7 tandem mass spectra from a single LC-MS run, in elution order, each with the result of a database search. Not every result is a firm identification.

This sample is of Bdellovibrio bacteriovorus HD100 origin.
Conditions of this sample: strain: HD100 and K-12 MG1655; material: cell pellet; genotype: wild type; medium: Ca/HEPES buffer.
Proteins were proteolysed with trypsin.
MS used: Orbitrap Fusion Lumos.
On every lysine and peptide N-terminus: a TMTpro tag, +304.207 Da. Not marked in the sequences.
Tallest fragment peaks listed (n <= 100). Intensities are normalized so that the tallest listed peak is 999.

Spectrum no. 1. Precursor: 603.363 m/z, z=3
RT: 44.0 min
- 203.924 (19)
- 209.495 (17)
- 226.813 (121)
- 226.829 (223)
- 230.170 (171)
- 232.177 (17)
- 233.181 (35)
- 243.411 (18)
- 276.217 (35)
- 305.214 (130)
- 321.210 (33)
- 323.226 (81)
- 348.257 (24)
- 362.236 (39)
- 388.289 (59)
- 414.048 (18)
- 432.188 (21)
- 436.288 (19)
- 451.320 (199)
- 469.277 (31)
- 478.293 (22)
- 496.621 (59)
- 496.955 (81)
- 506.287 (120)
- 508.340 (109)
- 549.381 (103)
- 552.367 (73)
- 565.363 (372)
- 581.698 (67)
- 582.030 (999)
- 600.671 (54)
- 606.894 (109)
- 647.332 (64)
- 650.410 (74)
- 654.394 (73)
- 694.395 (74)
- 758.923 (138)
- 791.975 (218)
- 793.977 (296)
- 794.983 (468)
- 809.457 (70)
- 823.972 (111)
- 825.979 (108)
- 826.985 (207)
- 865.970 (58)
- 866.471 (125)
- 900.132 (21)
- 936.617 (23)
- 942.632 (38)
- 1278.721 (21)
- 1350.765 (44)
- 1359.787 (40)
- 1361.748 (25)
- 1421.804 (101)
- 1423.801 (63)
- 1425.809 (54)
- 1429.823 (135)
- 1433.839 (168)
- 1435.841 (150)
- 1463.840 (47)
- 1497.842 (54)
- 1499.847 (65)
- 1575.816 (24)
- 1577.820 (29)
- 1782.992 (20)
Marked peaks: 451.320: y1, 552.367: y2, 549.381: y4++, 606.894: y5++, 650.410: y6++, 362.236: b1, 1429.823: y7-NH3, 647.332: b4-CH4SO, 582.030: precursor-CH4SO+++, 305.214: intact tag
Sequence: GM(ox)SDKLTK (confidence 90%)
Formula: C60[13C]21H141N13[15N]6O23S; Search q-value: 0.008; Stretches of unproven order: K5-L6

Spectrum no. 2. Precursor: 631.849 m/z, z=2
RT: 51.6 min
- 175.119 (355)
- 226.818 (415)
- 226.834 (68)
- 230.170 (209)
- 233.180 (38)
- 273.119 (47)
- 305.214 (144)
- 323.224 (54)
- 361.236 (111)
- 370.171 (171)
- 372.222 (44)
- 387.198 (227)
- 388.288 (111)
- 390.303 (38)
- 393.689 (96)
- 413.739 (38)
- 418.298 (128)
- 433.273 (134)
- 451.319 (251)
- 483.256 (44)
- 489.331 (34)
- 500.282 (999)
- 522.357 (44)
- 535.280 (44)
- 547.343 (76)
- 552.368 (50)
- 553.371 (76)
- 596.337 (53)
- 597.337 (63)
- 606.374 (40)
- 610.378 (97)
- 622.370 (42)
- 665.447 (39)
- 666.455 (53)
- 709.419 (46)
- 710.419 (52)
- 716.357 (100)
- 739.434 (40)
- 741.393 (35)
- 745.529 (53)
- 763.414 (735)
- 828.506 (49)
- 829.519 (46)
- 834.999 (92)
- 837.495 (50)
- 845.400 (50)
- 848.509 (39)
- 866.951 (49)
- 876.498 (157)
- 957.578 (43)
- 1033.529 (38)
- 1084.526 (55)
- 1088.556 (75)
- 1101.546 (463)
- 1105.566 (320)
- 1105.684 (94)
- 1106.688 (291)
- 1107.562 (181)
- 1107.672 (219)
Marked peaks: 175.119: y1, 387.198: y3, 500.282: y4, 716.357: y6, 845.400: y7, 418.298: b1, 547.343: b2, 763.414: b4, 876.498: b5, 273.119: y2-NH3, 370.171: y3-NH3, 483.256: y4-NH3, 390.303: a1, 848.509: a5, 305.214: intact tag
Sequence: IETDIPDR (confidence 95%)
Formula: C48[13C]7H92N12[15N]2O19; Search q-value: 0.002; Stretches of unproven order: T3-D4, P6-D7

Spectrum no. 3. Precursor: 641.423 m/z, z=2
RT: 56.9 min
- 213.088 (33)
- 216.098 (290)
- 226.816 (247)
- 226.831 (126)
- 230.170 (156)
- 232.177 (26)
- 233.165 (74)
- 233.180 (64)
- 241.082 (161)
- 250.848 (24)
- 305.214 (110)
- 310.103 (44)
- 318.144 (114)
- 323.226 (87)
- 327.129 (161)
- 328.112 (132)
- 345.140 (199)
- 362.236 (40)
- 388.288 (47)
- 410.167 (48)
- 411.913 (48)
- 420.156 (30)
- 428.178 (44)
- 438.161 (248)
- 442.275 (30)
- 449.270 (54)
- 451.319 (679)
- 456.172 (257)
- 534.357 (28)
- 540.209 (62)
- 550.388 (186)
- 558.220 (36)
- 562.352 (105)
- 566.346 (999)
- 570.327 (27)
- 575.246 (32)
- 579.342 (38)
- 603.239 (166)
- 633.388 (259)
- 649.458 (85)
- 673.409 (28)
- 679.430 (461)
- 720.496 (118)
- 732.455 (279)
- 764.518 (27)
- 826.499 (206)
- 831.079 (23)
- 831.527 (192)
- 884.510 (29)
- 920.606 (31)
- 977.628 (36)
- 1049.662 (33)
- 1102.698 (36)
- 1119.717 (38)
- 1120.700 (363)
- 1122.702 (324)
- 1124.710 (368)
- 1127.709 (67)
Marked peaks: 451.319: y1, 550.388: y2, 649.458: y3, 720.496: y4, 920.606: y6, 362.236: b1, 449.270: b2, 562.352: b3, 633.388: b4, 732.455: b5, 831.527: b6, 534.357: a3, 305.214: intact tag
Sequence: GSLAVVK (confidence 99%)
Formula: C46[13C]14H106N10[15N]4O15; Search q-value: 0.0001; Stretches of unproven order: none

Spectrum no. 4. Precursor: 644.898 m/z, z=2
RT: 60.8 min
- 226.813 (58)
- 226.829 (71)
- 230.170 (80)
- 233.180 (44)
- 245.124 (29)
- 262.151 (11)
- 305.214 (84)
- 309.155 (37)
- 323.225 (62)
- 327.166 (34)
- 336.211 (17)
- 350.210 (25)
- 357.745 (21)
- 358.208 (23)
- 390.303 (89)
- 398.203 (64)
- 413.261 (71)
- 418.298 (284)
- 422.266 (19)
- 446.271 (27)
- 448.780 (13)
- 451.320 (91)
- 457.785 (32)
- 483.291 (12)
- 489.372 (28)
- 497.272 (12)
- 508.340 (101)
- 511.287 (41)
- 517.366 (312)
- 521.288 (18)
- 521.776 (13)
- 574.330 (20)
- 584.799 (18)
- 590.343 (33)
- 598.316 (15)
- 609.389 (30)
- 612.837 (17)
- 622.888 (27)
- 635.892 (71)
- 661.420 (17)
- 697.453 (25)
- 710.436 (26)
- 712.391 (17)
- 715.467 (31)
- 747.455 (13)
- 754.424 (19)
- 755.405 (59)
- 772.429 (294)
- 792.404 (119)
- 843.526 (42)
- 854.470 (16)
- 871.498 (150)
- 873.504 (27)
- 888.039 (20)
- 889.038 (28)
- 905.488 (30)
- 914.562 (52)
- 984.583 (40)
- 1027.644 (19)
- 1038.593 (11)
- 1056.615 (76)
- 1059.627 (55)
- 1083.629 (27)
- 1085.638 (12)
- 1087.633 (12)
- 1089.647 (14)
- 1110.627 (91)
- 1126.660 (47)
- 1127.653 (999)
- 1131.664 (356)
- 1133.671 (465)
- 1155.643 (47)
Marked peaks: 262.151: y2, 446.271: y4, 574.330: y5, 772.429: y7, 871.498: y8, 418.298: b1, 517.366: b2, 715.467: b4, 843.526: b5, 914.562: b6, 1027.644: b7, 245.124: y2-NH3, 358.208: y3-NH3, 754.424: y7-H2O, 755.405: y7-NH3, 854.470: y8-NH3, 697.453: b4-H2O, 390.303: a1, 489.372: a2, 635.892: precursor-H2O++, 309.155: internal-PTQ-H2O, 327.166: internal-PTQ, 398.203: internal-PTQA, 511.287: internal-PTQAL, 598.316: internal-PTQALS, 305.214: intact tag
Sequence: LVPTQALSR (confidence 99%)
Formula: C51[13C]7H102N14[15N]2O16; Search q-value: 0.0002; Stretches of unproven order: P3-T4, S8-R9

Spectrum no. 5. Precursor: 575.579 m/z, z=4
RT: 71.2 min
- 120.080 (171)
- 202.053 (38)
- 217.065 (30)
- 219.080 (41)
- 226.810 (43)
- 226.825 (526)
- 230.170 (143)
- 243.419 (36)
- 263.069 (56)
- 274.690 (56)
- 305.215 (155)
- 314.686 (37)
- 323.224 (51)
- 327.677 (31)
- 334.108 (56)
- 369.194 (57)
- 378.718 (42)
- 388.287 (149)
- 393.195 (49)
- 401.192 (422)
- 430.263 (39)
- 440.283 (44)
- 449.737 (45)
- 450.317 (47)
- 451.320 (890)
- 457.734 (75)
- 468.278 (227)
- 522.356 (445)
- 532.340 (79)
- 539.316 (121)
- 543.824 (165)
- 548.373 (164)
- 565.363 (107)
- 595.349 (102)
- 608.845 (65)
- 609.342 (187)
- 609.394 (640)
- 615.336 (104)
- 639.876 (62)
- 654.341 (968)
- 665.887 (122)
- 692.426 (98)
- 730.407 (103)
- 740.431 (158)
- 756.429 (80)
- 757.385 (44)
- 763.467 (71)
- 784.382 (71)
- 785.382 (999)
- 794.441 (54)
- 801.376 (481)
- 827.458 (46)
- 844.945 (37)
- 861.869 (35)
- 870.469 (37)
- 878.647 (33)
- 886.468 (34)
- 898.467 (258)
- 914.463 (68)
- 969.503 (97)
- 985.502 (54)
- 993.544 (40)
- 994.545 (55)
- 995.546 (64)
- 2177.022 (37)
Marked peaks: 451.320: y1, 565.363: y2, 543.824: b4++, 609.342: b5++, 665.887: b6++, 730.407: b7++, 794.441: b8++, 120.080: Imm-F, 305.215: intact tag
Sequence: KYEGMLEQFNK (confidence 98%)
Formula: C86[13C]21H170N18[15N]6O28S; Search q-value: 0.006; Stretches of unproven order: K1-G4
Likely co-fragmented peptide: YADMLAM(ox)SAK, charge 3, m/z 575.64; its peaks: 522.356: y2, 539.316: b2, 654.341: b3, 756.429: y4, 785.382: b4, 827.458: y5, 898.467: b5, 969.503: b6

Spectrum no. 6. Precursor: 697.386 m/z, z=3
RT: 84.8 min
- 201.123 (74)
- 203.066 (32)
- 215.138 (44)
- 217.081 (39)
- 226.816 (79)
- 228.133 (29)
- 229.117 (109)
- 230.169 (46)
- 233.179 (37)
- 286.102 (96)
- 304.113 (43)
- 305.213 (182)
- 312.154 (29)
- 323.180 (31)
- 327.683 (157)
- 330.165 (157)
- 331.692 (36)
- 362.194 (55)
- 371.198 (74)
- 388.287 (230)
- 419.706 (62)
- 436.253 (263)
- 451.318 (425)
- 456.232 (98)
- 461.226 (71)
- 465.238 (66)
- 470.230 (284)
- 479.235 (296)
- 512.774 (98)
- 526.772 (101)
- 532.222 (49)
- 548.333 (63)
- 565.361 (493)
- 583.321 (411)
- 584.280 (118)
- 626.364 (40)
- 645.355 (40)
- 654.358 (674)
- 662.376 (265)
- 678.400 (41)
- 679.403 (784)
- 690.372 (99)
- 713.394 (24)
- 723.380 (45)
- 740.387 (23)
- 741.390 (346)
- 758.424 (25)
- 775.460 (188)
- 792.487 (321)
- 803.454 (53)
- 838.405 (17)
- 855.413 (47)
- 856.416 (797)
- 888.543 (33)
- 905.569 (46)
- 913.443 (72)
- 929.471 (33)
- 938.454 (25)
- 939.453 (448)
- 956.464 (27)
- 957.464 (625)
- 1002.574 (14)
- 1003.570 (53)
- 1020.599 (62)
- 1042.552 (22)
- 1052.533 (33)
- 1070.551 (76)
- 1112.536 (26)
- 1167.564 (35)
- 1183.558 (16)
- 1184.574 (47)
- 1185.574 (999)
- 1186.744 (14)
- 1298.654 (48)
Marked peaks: 451.318: y1, 565.361: y2, 679.403: y3, 792.487: y4, 905.569: y5, 1020.599: y6, 436.253: b1, 583.321: b2, 654.358: b3, 741.390: b4, 856.416: b5, 957.464: b6, 1070.551: b7, 1185.574: b8, 1298.654: b9, 548.333: y2-NH3, 662.376: y3-NH3, 331.692: y3-NH3++, 775.460: y4-NH3, 888.543: y5-NH3, 1003.570: y6-NH3, 723.380: b4-H2O, 838.405: b5-H2O, 939.453: b6-H2O, 1052.533: b7-H2O, 1167.564: b8-H2O, 626.364: a3, 713.394: a4, 929.471: a6, 1042.552: a7, 201.123: internal-ID-CO, 203.066: internal-SD, 215.138: internal-TI, 217.081: internal-DT, 228.133: internal-LN, 229.117: internal-ID, 286.102: internal-SDT-H2O, 304.113: internal-SDT, 312.154: internal-DTI-H2O, 330.165: internal-DTI, 305.213: intact tag
Sequence: MFASDTIDILNNK (confidence 99%)
Formula: C80[13C]14H154N18[15N]4O28S; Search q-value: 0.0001; Stretches of unproven order: none

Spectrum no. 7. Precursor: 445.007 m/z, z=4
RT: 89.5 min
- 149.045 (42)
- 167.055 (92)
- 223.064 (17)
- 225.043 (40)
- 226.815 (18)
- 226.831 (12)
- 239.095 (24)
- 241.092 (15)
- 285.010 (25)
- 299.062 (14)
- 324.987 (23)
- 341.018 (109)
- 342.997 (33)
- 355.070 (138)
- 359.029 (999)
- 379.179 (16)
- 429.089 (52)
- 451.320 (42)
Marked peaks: 451.320: y1
Sequence: TVFESMDLVK (confidence 60%)